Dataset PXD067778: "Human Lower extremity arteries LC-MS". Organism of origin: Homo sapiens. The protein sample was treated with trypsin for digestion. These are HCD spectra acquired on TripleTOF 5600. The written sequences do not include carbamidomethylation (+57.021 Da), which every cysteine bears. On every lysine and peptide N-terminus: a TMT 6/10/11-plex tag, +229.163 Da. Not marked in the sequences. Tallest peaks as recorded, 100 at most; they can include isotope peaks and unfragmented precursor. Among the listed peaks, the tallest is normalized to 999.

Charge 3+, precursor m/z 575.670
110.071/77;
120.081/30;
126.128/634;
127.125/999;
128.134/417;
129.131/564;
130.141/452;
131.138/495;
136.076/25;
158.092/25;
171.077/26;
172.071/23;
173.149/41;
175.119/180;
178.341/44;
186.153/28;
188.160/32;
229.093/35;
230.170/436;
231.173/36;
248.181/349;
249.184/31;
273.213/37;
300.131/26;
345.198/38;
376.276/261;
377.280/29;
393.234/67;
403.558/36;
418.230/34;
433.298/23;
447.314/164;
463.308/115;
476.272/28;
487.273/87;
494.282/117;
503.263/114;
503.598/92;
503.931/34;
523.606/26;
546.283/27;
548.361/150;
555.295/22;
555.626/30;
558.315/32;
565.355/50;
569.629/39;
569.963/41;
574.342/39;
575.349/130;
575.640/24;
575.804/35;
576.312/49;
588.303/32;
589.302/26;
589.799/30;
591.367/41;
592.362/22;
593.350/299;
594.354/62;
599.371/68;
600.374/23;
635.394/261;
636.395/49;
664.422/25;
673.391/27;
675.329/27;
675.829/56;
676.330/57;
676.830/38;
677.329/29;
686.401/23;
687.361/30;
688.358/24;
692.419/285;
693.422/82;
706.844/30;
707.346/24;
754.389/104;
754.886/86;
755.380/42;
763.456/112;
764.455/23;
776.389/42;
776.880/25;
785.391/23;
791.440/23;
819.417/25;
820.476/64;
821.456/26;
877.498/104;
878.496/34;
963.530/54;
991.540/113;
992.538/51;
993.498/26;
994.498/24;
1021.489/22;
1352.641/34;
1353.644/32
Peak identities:
m/z 126.13: reporter
m/z 127.13: reporter
m/z 128.13: reporter
m/z 129.13: reporter
m/z 130.14: reporter
m/z 131.14: reporter
m/z 136.08: immonium Y
m/z 229.09: internal GGN
m/z 230.17: intact tag
m/z 231.17: intact tag 13C
m/z 300.13: internal AGGN
m/z 376.28: y1
m/z 377.28: y1 13C
m/z 393.23: b1
m/z 447.31: y2
m/z 476.27: b2-H2O
m/z 494.28: b2
m/z 548.36: y3
m/z 558.32: y10-NH3++
m/z 565.36: a3
m/z 593.35: b3
m/z 594.35: b3 13C
m/z 635.39: y4
m/z 636.40: y4 13C
m/z 664.42: a4
m/z 692.42: b4
m/z 693.42: b4 13C
m/z 763.46: b5
m/z 764.46: b5 13C
m/z 820.48: b6
m/z 877.50: b7
m/z 878.50: b7 13C
m/z 991.54: b8
m/z 992.54: b8 13C
Best candidate: YTVVAGGNVSTAK (firm)
Mods: only the fixed ones
Monoisotopic mass: 1723.9874 Da
Protein: Titin (TTN, Q8WZ42)
Organism: Homo sapiens
Precursor neutral mass: 1723.988 Da
Stretches of unproven order: none